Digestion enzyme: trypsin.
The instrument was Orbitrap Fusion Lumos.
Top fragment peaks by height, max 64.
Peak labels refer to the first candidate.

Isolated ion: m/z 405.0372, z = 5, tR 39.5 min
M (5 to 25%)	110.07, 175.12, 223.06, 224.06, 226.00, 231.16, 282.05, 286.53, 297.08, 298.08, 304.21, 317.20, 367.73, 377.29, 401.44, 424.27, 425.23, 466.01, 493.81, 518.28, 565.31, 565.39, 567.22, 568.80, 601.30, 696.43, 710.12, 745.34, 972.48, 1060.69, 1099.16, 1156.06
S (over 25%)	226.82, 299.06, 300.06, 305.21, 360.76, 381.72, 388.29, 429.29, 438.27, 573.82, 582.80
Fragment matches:
110.07	immonium H
175.12	y1
231.16	b1^2
286.53	y4^3
304.21	y2^2
305.21	tag ion
317.20	b3^2
360.76	y3^2
381.72	b4^2
401.44	parent-18^5
429.29	y4^2
438.27	b5^2
493.81	y5^2
518.28	b6^2
565.31	y6-17^2
573.82	y6^2
582.80	b7^2
Leading candidate: [TMTpro]-RTAEIC[Carbamidomethyl]EHLK[TMTpro]R - near certain
Modifications: a TMTpro tag on the N-terminus, carbamidomethylation on C6 and a TMTpro tag on K10 | Elemental formula: C74[13C]14H151N23[15N]4O24S | Calculated monoisotopic mass: 2020.1497 Da | Precursor mass error: -0.0 ppm | Share of listed intensity explained: 48% | Backbone bonds with an ion: 9 of 10 | Precursor neutral mass: 2020.150 Da | Stretches of unproven order: T2-A3